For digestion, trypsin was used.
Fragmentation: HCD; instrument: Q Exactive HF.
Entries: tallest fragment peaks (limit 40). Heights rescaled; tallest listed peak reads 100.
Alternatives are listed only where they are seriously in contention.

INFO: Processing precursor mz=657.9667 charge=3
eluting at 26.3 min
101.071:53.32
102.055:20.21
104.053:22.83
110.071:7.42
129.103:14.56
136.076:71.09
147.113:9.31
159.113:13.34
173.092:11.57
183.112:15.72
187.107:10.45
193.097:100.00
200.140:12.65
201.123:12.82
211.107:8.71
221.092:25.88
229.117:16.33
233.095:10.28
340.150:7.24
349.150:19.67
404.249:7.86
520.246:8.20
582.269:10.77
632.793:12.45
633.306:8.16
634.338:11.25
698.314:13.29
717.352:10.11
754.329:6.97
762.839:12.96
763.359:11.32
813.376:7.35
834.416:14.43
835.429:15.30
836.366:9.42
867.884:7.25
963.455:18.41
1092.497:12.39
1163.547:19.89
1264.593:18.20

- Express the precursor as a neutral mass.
  A neutral mass of 1970.878 Da follows from (m/z − 1.00728) × 3.

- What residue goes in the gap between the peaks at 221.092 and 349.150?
  Between the peaks lies a gap of 128.058, matching glutamine (Q), for which the residue mass is 128.059.

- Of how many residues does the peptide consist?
  Length: 17 residues.

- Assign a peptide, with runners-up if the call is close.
  GYQVEMTAEEAETEKEK
Reliability: secure, 99%

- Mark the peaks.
  immonium Q: 101.071
immonium E: 102.055
immonium M: 104.053
y1-H2O: 129.103
immonium Y: 136.076
y1: 147.113
int(TA): 173.092
a2: 193.097
int(VE-CO): 201.123
int(VE-H2O): 211.107
b2: 221.092
int(VE): 229.117
int(MT): 233.095
b3: 349.150
y3: 404.249
y10^2: 582.269
y11^2: 632.793
y5: 634.338
y12^2: 698.314
y13-NH3^2: 754.329
y13^2: 762.839
y7: 834.416
y15-NH3^2: 867.884
y8: 963.455
y9: 1092.497
y10: 1163.547
y11: 1264.593